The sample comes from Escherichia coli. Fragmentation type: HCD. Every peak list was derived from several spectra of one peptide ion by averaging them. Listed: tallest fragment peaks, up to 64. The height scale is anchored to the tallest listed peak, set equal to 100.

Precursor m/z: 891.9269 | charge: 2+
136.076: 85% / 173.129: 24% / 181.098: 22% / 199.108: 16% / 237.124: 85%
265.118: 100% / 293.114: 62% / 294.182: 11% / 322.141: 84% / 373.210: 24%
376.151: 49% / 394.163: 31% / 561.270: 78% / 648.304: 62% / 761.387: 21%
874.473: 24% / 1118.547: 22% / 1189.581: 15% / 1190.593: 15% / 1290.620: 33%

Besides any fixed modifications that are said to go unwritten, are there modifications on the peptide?
None to report.

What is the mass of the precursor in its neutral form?
It comes to 1781.839 Da, via (m/z − 1.00728) × 2.

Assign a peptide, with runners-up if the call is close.
YETVTADELLSPMADK - very strong

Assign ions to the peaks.
- Imm-Y, 136.076
- a2+, 265.118
- b2+, 293.114
- internal TVTA, 373.210
- b3-H2O+, 376.151
- b3+, 394.163
- y5+, 561.270
- y6+, 648.304
- y7+, 761.387
- y8+, 874.473
- y10+, 1118.547
- y11+, 1189.581
- y11+ isotope, 1190.593
- y12+, 1290.620